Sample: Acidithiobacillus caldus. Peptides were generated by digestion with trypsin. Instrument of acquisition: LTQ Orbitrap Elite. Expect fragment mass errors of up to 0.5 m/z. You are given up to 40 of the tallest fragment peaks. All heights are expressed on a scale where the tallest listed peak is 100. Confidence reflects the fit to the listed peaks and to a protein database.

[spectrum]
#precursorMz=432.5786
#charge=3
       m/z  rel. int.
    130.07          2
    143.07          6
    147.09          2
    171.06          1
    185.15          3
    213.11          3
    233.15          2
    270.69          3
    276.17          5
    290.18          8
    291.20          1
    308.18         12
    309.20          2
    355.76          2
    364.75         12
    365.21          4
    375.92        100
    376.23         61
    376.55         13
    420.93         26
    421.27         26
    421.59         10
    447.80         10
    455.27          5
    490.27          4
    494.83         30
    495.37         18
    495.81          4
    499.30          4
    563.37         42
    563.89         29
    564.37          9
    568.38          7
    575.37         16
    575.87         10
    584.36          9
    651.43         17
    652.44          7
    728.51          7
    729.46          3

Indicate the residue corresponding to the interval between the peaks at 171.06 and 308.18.
With a residue mass of 137.06, histidine (H) matches the gap of 137.12.

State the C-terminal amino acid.
K, lysine.

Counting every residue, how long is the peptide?
The peptide is 11 residues long.

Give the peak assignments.
147.09 y1 +K | 276.17 y2 +E | 728.51 y6 | 364.75 y6^2+ | 421.27 y7^2+ +I | 494.83 y8^2+ +F | 563.37 y9^2+ +H | 375.92 y9^3+ | 171.06 b2 +GI | 308.18 b3 +H | 455.27 b4 +F | 568.38 b5 +I | 575.37 b10^2+ | 130.07 y1-NH3 | 355.76 y6-H2O^2+ | 290.18 b3-H2O | 143.07 a2 | 729.46 y6 isotope

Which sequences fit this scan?
GIHFIPQRAEK, probability 99%

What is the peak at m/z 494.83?
At m/z 494.83: y8^2+, corresponding to the last 8 residues (FIPQRAEK), charge 2+.

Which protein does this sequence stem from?
Sulfide-quinone reductase (BAE27_14210, A0A1E7YUC4), residues 70 to 80.